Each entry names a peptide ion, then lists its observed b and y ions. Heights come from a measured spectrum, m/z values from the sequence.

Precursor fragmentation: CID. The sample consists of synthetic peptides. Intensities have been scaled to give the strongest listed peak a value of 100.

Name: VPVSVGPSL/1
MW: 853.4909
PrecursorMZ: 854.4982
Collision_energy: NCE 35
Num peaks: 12
296.197 10 b3
316.187 46 y3
373.208 59 y4
383.229 44 b4
472.277 67 y5
482.297 84 b5
539.319 91 b6
559.309 100 y6
636.372 5 b7
658.377 14 y7
723.404 35 b8
755.430 54 y8

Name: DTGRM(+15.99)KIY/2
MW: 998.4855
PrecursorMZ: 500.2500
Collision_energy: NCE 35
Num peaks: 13
182.081 8 y1
217.082 2 b2
295.165 8 y2
353.171 6 b6++
363.702 3 y5++
392.213 7 y6++
409.713 100 b7++
423.260 3 y3
430.204 1 b4
442.737 50 y7++
705.335 18 b6
783.418 2 y6
818.419 6 b7

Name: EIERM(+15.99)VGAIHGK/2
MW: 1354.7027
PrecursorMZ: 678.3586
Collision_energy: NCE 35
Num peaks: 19
204.134 13 y2
341.193 33 y3
454.277 13 y4
492.774 27 y9++
525.314 7 y5
528.278 13 b4
557.295 13 y10++
576.795 33 b10++
582.336 53 y6
605.306 87 b11++
613.837 100 y11++
774.381 13 b6
831.403 7 b7
902.440 20 b8
984.541 13 y9
1015.524 87 b9
1113.583 7 y10
1152.583 27 b10
1209.604 13 b11

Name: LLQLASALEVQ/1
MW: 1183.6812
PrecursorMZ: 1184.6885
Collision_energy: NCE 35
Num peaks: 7
646.341 2 y6
697.424 8 b7
810.508 19 b8
830.462 1 y8
939.551 55 b9
958.520 2 y9
1038.619 100 b10

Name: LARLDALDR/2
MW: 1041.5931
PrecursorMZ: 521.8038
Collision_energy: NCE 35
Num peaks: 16
175.119 38 y1
185.128 3 b2
290.146 2 y2
341.230 7 b3
403.230 3 y3
429.743 5 y7++
434.748 3 b8++
454.314 5 b4
465.262 5 y8++
474.267 75 y4
569.341 80 b5
589.294 12 y5
640.378 11 b6
702.378 20 y6
753.462 17 b7
868.489 100 b8

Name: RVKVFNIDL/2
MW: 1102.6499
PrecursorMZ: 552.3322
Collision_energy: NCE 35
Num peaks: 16
247.129 5 y2
256.177 4 b2
360.213 3 y3
372.729 2 b6++
384.272 6 b3
424.747 1 y7++
429.271 24 b7++
474.256 4 y4
483.340 10 b4
486.785 100 b8++
621.324 3 y5
630.409 8 b5
720.393 2 y6
744.452 8 b6
857.536 6 b7
972.562 1 b8